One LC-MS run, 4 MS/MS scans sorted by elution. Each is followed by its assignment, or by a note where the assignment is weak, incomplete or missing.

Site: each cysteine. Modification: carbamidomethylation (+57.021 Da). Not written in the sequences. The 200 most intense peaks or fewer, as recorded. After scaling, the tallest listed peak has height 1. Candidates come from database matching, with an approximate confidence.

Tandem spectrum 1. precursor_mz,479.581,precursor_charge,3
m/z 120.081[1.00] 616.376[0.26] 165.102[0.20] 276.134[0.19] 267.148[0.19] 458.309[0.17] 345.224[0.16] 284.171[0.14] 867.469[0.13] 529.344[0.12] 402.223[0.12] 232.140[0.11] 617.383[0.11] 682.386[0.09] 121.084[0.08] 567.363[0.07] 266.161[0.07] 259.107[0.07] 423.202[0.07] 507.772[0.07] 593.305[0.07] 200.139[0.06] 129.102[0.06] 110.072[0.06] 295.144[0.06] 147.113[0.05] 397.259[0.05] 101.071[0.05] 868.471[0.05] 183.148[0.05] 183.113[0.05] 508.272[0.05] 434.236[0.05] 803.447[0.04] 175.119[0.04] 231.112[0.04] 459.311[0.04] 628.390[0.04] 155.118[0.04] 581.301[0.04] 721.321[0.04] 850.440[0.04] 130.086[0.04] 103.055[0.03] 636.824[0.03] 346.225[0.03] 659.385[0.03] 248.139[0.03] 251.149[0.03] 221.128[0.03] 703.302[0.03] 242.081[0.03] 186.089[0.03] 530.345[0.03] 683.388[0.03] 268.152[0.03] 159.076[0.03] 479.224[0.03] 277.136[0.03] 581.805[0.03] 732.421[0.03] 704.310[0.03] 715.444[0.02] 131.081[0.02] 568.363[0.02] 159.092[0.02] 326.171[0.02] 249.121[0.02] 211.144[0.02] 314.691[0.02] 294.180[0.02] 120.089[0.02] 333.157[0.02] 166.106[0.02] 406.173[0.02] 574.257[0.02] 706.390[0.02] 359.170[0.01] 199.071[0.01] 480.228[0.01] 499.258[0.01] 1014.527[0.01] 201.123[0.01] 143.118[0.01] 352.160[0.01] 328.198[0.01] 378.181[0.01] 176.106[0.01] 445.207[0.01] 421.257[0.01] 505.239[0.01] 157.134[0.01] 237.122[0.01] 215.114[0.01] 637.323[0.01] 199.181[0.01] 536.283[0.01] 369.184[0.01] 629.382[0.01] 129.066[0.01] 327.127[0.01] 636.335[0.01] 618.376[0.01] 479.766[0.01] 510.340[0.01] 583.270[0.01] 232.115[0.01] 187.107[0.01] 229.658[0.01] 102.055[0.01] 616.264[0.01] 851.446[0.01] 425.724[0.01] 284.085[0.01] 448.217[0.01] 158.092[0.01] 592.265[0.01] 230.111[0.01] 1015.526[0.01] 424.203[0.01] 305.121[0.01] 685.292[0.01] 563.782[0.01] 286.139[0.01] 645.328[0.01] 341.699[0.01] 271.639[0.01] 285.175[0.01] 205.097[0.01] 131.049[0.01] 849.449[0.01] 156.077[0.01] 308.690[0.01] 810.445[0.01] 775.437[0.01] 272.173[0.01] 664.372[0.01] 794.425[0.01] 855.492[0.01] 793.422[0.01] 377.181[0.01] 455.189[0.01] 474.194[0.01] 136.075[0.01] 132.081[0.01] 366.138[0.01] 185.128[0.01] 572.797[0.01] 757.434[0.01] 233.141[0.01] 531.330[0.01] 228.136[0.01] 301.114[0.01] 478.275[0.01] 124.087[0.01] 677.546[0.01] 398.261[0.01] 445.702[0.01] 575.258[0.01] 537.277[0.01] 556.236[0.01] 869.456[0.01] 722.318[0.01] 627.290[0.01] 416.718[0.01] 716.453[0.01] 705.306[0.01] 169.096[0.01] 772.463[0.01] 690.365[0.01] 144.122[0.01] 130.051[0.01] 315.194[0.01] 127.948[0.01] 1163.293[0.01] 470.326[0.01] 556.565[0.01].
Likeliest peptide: FQFFGQDGLIHK (prob. 0.99)
Bonds covered: 11 of 11; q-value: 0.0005; Source protein: Uncharacterized protein (PSYICH_LOCUS9961, A0A9P0D3U0); Peptide ends: one end was not made by the enzyme; Residues whose order the peaks leave open: none
Identified fragments:
m/z 120.081: Imm-F
m/z 276.134: b2
m/z 267.148: y2-NH3
m/z 284.171: y2
m/z 867.469: y8
m/z 682.386: y6
m/z 121.084: Imm-F 13C
m/z 567.363: y5
m/z 266.161: y2-H2O
m/z 259.107: b2-NH3
m/z 423.202: b3
m/z 507.772: y9++
m/z 129.102: y1-H2O
m/z 110.072: Imm-H
m/z 295.144: int FF
m/z 147.113: y1
m/z 397.259: y3
m/z 101.071: Imm-Q
m/z 868.471: y8 13C
m/z 508.272: y9++ 13C
m/z 434.236: y8++
m/z 581.301: y10++
m/z 850.440: y8-NH3
m/z 130.086: y1-NH3
m/z 636.824: y11-NH3++
m/z 248.139: a2
m/z 251.149: int IH
m/z 186.089: int GQ
m/z 683.388: y6 13C
m/z 268.152: y2-NH3 13C
m/z 277.136: b2 13C
m/z 581.805: y10++ 13C
m/z 568.363: y5 13C
m/z 333.157: int FGQ
m/z 406.173: b3-NH3
m/z 499.258: y9-NH3++
m/z 1014.527: y9
m/z 421.257: int GLIH
m/z 637.323: y11-NH3++ 13C
m/z 636.335: y11-H2O++
m/z 510.340: y4
m/z 851.446: y8-NH3 13C
m/z 425.724: y8-NH3++
m/z 158.092: int GQ-CO
m/z 1015.526: y9 13C
m/z 424.203: b3 13C
m/z 286.139: int DGL
m/z 645.328: y11++
m/z 341.699: y6++
m/z 285.175: y2 13C
m/z 205.097: int FG
m/z 849.449: y8-H2O
m/z 810.445: y7
m/z 664.372: y6-H2O
m/z 794.425: y7-NH3 13C
m/z 793.422: y7-NH3
m/z 572.797: y10-NH3++
m/z 301.114: int GQD
m/z 398.261: y3 13C
m/z 627.290: b5

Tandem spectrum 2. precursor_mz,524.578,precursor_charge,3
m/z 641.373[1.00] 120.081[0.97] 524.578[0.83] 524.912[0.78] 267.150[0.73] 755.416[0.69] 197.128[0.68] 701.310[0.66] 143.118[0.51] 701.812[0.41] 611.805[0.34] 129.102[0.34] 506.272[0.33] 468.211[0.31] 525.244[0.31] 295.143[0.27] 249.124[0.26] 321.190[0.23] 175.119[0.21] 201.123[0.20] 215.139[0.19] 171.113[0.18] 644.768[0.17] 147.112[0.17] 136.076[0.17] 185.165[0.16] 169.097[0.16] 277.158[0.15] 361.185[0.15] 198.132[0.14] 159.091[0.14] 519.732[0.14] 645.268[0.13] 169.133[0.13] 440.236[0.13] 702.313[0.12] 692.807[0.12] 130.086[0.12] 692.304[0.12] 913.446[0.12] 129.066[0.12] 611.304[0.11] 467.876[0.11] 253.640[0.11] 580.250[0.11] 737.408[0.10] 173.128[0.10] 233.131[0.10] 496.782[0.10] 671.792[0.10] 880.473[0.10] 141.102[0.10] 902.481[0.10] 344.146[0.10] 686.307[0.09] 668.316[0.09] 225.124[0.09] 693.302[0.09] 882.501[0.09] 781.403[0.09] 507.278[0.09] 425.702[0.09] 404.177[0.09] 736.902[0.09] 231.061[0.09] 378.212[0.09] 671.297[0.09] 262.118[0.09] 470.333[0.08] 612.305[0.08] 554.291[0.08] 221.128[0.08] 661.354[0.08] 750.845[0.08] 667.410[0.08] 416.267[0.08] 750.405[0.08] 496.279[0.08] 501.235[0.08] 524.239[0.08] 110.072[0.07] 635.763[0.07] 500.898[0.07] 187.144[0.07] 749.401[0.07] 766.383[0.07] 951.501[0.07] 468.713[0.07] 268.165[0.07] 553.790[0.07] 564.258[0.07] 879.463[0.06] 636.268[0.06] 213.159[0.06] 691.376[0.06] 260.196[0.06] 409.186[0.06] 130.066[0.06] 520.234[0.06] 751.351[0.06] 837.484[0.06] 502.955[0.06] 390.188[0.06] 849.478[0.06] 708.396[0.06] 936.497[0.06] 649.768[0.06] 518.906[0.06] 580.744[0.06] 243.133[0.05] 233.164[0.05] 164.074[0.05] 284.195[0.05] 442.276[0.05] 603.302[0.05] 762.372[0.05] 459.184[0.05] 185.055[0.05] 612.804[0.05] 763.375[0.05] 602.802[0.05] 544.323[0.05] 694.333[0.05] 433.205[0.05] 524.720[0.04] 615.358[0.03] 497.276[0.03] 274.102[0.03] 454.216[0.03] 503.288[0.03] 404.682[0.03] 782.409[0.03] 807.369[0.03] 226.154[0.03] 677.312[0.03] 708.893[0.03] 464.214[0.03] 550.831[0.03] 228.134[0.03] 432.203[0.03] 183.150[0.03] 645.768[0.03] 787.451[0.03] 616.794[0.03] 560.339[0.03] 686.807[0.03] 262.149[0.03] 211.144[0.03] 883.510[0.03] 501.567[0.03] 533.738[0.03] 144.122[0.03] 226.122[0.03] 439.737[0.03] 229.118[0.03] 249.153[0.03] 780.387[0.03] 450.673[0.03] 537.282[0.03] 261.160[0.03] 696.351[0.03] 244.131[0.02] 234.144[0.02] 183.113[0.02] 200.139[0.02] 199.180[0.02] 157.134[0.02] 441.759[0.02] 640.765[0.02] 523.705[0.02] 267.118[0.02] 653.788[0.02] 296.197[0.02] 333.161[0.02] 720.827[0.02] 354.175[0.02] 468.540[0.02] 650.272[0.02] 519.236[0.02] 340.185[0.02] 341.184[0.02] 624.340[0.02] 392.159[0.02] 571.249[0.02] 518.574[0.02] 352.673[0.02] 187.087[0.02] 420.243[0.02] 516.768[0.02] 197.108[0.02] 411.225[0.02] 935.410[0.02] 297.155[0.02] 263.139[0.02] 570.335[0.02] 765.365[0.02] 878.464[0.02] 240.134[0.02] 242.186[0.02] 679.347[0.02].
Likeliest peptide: AVIELENAGMPFSR with a calcium ion in place of two protons (+37.947 Da) (unlocalised) (prob. 0.40); or none of these (prob. 0.60)
Identified fragments:
m/z 120.081: Imm-F
m/z 524.578: prec+++
m/z 524.912: prec+++ 13C
m/z 701.310: y12++
m/z 143.118: a2
m/z 701.812: y12++ 13C
m/z 506.272: y4
m/z 525.244: prec+++ 13C2
m/z 175.119: y1
m/z 171.113: b2
m/z 644.768: y11++
m/z 645.268: y11++ 13C
m/z 702.313: y12++ 13C2
m/z 692.807: y12-H2O++ 13C
m/z 692.304: y12-H2O++
m/z 467.876: y12+++
m/z 253.640: y4++
m/z 580.250: y10++
m/z 693.302: y12-H2O++ 13C2
m/z 507.278: y4 13C
m/z 750.845: y13++
m/z 501.235: y13+++ 13C
m/z 635.763: y11-H2O++
m/z 500.898: y13+++
m/z 636.268: y11-H2O++ 13C
m/z 751.351: y13++ 13C
m/z 518.906: prec-NH3+++
m/z 284.195: b3
m/z 694.333: y6
m/z 677.312: y6-NH3
m/z 645.768: y11++ 13C2
m/z 262.149: y2
m/z 501.567: y13+++ 13C2
m/z 144.122: a2 13C
m/z 519.236: prec-NH3+++ 13C
m/z 518.574: prec-H2O+++
m/z 935.410: b9
m/z 765.365: y7

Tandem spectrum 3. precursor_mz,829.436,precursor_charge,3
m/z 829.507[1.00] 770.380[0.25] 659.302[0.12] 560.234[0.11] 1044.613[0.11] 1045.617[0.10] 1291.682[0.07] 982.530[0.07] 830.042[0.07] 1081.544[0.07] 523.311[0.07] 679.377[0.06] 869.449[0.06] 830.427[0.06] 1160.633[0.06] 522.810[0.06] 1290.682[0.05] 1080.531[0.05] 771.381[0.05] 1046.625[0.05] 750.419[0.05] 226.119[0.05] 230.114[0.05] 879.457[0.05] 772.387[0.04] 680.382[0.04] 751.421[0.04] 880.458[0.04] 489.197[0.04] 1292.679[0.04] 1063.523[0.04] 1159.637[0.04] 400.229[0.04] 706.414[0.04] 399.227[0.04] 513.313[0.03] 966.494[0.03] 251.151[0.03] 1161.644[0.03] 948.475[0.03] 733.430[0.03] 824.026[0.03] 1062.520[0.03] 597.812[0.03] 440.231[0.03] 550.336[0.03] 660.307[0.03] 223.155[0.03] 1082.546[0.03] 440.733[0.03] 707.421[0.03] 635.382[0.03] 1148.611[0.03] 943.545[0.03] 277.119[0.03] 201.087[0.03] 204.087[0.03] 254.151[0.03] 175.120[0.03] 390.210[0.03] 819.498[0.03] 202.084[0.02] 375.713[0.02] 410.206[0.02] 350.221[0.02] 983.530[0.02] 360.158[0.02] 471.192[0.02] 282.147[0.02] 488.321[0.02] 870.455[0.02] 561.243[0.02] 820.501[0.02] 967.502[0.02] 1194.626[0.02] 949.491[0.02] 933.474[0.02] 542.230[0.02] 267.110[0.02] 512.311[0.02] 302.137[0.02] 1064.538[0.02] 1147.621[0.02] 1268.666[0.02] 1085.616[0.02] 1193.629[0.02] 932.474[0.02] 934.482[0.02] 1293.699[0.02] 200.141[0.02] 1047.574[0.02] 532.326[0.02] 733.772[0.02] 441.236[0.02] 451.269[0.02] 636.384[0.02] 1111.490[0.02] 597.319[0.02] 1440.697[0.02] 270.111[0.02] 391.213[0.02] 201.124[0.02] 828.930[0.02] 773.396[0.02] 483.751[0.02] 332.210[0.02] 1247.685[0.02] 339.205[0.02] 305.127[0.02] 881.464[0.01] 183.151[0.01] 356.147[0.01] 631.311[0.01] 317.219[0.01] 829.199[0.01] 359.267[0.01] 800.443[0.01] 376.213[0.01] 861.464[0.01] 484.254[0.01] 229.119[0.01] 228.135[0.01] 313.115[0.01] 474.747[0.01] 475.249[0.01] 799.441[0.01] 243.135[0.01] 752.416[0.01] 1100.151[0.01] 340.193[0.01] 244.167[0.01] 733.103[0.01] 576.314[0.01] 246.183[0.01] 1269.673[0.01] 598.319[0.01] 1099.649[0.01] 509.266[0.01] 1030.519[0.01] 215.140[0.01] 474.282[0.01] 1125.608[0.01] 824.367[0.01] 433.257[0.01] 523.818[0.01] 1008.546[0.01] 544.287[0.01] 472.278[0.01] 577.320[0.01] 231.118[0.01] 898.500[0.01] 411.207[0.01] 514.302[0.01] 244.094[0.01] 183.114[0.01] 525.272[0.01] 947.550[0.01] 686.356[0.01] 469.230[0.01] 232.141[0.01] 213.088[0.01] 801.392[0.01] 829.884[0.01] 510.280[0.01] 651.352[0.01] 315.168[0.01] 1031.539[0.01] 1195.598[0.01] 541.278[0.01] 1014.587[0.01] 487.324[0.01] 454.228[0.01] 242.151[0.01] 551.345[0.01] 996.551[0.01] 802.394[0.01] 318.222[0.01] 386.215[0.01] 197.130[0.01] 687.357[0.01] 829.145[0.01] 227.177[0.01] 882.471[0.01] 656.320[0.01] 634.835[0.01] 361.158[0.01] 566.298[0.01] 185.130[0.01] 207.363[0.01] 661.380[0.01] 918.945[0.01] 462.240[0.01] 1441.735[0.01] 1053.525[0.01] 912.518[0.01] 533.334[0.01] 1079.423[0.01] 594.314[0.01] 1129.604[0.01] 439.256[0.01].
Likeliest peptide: HIVTVEAESNIMDPQLAFELVK at M+3 (prob. 0.99)
Bonds covered: 18 of 21; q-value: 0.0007; Source protein: DE-cadherin (PSYICH_LOCUS4514, A0A9P0GA18); Residues whose order the peaks leave open: H1-I2, F18-E19, V21-K22
Identified fragments:
m/z 1044.613: y9
m/z 1045.617: y9 13C
m/z 1291.682: y11 13C
m/z 523.311: y9++ 13C
m/z 679.377: b6
m/z 1160.633: y10 13C
m/z 522.810: y9++
m/z 1290.682: y11
m/z 1080.531: b10
m/z 1046.625: y9 13C2
m/z 750.419: b7
m/z 879.457: b8
m/z 680.382: b6 13C
m/z 751.421: b7 13C
m/z 880.458: b8 13C
m/z 1292.679: y11 13C2
m/z 1063.523: b10-NH3
m/z 1159.637: y10
m/z 706.414: y6
m/z 966.494: b9
m/z 251.151: b2
m/z 1161.644: y10 13C2
m/z 948.475: b9-H2O
m/z 1062.520: b10-H2O
m/z 440.231: b8++
m/z 550.336: b5
m/z 223.155: a2
m/z 440.733: b8++ 13C
m/z 707.421: y6 13C
m/z 635.382: y5
m/z 819.498: y7
m/z 375.713: b7++
m/z 350.221: b3
m/z 360.158: int IMD
m/z 820.501: y7 13C
m/z 967.502: b9 13C
m/z 1194.626: b11 13C
m/z 1193.629: b11
m/z 532.326: b5-H2O
m/z 441.236: b8++ 13C2
m/z 451.269: b4
m/z 636.384: y5 13C
m/z 597.319: b11++
m/z 483.751: b9++
m/z 332.210: b3-H2O
m/z 339.205: int PQL
m/z 881.464: b8 13C2
m/z 359.267: y3
m/z 376.213: b7++ 13C
m/z 861.464: b8-H2O
m/z 484.254: b9++ 13C
m/z 474.747: b9-H2O++
m/z 475.249: b9-H2O++ 13C
m/z 340.193: b6++
m/z 246.183: y2
m/z 474.282: y8++
m/z 433.257: b4-H2O
m/z 523.818: y9++ 13C2
m/z 514.302: y9-NH3++
m/z 947.550: y8
m/z 686.356: int PQLAFE
m/z 315.168: int SNI
m/z 454.228: int DPQL
m/z 687.357: int PQLAFE 13C
m/z 882.471: b8 13C3
m/z 361.158: int IMD 13C
m/z 661.380: b6-H2O
m/z 533.334: b5-H2O 13C

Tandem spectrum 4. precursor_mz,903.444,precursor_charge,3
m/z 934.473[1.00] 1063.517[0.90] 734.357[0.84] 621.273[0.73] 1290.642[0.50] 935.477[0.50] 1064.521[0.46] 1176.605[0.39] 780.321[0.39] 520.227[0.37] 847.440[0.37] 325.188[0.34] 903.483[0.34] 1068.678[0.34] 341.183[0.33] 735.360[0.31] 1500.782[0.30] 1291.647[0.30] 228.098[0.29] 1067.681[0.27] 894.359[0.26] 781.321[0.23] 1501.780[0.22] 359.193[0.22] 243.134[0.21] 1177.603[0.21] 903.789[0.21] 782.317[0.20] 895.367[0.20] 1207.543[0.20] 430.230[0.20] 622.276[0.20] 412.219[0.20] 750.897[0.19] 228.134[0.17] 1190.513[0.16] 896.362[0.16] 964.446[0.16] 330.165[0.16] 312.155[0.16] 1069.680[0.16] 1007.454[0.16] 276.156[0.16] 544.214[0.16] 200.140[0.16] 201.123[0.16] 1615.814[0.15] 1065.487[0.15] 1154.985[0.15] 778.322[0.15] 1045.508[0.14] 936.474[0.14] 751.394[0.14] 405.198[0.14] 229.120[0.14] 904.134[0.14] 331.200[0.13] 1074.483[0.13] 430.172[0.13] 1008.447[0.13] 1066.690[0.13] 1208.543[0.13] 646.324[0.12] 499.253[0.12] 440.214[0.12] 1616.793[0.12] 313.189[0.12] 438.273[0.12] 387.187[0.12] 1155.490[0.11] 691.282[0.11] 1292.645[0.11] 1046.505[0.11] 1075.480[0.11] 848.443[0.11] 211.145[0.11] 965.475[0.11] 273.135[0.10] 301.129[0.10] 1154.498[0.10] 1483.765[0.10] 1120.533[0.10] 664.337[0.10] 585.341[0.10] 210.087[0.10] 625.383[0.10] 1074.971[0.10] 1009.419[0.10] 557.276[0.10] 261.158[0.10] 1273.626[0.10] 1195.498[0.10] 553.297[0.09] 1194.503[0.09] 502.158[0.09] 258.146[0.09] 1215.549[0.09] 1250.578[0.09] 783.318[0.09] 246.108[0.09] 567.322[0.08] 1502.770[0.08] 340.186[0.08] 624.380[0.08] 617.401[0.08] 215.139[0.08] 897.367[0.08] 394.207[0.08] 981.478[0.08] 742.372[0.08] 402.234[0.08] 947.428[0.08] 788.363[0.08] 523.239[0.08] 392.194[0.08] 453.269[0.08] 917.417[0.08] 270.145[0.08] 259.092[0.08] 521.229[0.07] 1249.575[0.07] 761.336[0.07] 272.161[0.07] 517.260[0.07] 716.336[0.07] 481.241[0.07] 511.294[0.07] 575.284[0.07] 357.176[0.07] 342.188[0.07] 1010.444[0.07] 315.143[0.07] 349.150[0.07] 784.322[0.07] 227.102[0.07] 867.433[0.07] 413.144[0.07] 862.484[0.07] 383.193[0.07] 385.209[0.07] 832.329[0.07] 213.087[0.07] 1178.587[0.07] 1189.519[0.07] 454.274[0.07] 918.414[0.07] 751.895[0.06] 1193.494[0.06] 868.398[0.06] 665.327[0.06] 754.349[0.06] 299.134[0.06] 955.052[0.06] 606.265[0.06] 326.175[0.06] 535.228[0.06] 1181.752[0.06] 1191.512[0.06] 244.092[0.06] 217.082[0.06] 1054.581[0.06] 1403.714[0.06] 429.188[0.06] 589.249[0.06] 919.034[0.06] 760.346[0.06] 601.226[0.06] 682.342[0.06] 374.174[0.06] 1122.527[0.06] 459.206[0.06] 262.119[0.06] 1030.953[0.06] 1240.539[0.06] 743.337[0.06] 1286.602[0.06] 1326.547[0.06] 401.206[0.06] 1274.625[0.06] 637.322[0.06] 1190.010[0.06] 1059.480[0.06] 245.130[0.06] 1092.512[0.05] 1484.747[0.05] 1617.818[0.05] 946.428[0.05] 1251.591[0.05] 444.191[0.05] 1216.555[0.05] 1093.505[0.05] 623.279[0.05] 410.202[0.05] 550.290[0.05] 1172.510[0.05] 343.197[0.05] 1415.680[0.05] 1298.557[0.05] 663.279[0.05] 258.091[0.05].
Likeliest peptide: ASSLASFNWQDPLNLESLLTDEEK at M+1 (prob. 0.99)
Bonds covered: 20 of 23; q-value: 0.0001; Source protein: glutaryl-CoA dehydrogenase (ETF) (PSYICH_LOCUS12189, A0A9P0D6V2); Residues whose order the peaks leave open: A1-S3, E23-K24
Identified fragments:
m/z 934.473: y8
m/z 1063.517: y9
m/z 734.357: y6
m/z 621.273: y5
m/z 1290.642: y11
m/z 935.477: y8 13C
m/z 1064.521: a10
m/z 1176.605: y10
m/z 520.227: y4
m/z 847.440: y7
m/z 325.188: int PLN
m/z 341.183: b4-H2O
m/z 735.360: y6 13C
m/z 1500.782: y13
m/z 1291.647: y11 13C
m/z 228.098: b3-H2O
m/z 1501.780: y13 13C
m/z 359.193: b4
m/z 243.134: int LE
m/z 1177.603: y10 13C
m/z 1207.543: b11
m/z 430.230: b5
m/z 622.276: y5 13C
m/z 412.219: b5-H2O
m/z 750.897: y13++
m/z 228.134: int LN
m/z 1190.513: b11-NH3
m/z 964.446: b9
m/z 330.165: int LES
m/z 312.155: int LES-H2O
m/z 276.156: y2
m/z 544.214: int NWQD
m/z 200.140: int LN-CO
m/z 201.123: int SL
m/z 1615.814: y14
m/z 1045.508: y9-H2O
m/z 936.474: y8 13C2
m/z 751.394: y13++ 13C
m/z 405.198: y3
m/z 331.200: a4
m/z 430.172: int WQD
m/z 1208.543: b11 13C
m/z 646.324: b7-H2O
m/z 499.253: b6-H2O
m/z 440.214: int DPLN
m/z 438.273: int PLNL
m/z 387.187: y3-H2O
m/z 1292.645: y11 13C2
m/z 1046.505: y9-H2O 13C
m/z 848.443: y7 13C
m/z 211.145: int PL
m/z 965.475: y16++
m/z 273.135: int NW-CO
m/z 301.129: int NW
m/z 1483.765: y13-NH3
m/z 664.337: b7
m/z 1273.626: y11-NH3
m/z 258.146: y2-H2O
m/z 246.108: b3
m/z 215.139: int LT
m/z 742.372: y13-NH3++
m/z 402.234: a5
m/z 947.428: b9-NH3
m/z 259.092: int EE
m/z 521.229: y4 13C
m/z 272.161: int SLA
m/z 517.260: b6
m/z 357.176: int NLE
m/z 342.188: b4-H2O 13C
m/z 349.150: int SFN
m/z 213.087: int DP
m/z 1189.519: b11-H2O
m/z 751.895: y13++ 13C2
m/z 535.228: int SFNW
m/z 1191.512: b11-NH3 13C
m/z 244.092: int QD
m/z 217.082: int ES
m/z 1403.714: y12
m/z 429.188: int NWQ
m/z 459.206: int LTDE
m/z 262.119: int FN
m/z 1274.625: y11-NH3 13C
m/z 1092.512: b10
m/z 623.279: y5 13C2

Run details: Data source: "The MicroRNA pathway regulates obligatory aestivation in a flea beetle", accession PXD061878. Sample species: Psylliodes chrysocephalus. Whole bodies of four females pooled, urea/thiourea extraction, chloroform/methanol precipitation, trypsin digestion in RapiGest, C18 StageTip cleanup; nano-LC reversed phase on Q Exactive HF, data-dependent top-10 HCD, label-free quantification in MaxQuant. Sample details: material: whole body, adult females (pool of 4). The proteins underwent trypsin digestion. Dissociation method: HCD.